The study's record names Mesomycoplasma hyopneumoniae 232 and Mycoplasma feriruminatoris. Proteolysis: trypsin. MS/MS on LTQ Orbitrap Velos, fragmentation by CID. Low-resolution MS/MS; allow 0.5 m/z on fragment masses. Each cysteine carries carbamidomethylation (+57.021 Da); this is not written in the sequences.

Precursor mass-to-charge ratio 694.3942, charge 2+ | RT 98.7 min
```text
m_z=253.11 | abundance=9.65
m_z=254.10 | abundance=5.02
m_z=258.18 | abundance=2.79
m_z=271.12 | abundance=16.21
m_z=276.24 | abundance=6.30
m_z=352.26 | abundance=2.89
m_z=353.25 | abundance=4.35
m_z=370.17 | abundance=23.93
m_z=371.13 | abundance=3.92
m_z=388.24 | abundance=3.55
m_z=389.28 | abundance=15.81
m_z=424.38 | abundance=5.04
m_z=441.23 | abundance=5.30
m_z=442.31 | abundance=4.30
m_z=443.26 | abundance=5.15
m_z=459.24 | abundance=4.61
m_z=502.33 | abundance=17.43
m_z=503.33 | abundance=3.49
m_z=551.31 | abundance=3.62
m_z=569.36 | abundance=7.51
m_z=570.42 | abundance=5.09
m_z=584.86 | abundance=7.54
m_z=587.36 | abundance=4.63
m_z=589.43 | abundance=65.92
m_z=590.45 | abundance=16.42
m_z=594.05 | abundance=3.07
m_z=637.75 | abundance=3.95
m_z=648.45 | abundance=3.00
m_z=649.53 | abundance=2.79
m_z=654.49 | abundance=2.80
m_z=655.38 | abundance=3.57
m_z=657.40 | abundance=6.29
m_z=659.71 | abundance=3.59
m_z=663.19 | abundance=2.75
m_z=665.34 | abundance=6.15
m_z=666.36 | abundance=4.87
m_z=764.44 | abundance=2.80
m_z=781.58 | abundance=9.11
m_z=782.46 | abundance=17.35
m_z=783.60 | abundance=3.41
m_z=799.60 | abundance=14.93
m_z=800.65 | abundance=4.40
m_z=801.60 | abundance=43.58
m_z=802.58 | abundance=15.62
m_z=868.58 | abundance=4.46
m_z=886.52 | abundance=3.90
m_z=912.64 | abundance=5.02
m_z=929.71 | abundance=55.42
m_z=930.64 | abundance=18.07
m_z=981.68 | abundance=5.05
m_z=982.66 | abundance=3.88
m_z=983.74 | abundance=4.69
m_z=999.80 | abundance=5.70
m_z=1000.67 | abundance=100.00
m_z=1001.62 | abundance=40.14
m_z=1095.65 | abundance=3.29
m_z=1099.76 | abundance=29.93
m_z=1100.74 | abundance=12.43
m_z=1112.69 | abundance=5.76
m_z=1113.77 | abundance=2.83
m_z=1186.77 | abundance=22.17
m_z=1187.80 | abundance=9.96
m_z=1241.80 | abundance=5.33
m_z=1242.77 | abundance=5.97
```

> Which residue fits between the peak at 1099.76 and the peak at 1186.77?
The two peaks differ by 87.01; this matches serine (S), residue mass 87.03.

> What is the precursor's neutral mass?
It comes to 1386.774 Da, via (m/z − 1.00728) × 2.

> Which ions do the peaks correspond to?
| m/z | ion |
|---|---|
| 276.24 | y2 +EK |
| 389.28 | y3 +L |
| 502.33 | y4 +L |
| 589.43 | y5 +S |
| 801.60 | y7 +IV |
| 929.71 | y8 +Q |
| 1000.67 | y9 +A |
| 1099.76 | y10 +V |
| 1186.77 | y11 +S |
| 594.05 | y11++ |
| 388.24 | b4 |
| 459.24 | b5 +A |
| 587.36 | b6 +Q |
| 799.60 | b8 +IV |
| 886.52 | b9 +S |
| 1112.69 | b11 +LL |
| 1241.80 | b12 +E |
| 258.18 | y2-H2O |
| 912.64 | y8-NH3 |
| 983.74 | y9-NH3 |
| 271.12 | b3-H2O |
| 370.17 | b4-H2O |
| 441.23 | b5-H2O |
| 569.36 | b6-H2O |
| 781.58 | b8-H2O |
| 782.46 | b8-NH3 |
| 868.58 | b9-H2O |
| 981.68 | b10-H2O |
| 1095.65 | b11-NH3 |
| 503.33 | y4 iso1 |
| 590.45 | y5 iso1 |
| 800.65 | b8 iso1 |
| 802.58 | y7 iso1 |
| 930.64 | y8 iso1 |
| 1001.62 | y9 iso1 |
| 1100.74 | y10 iso1 |
| 1113.77 | b11 iso1 |
| 1187.80 | y11 iso1 |

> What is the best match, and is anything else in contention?
NSSVAQIVSLLEK (confidence 99%)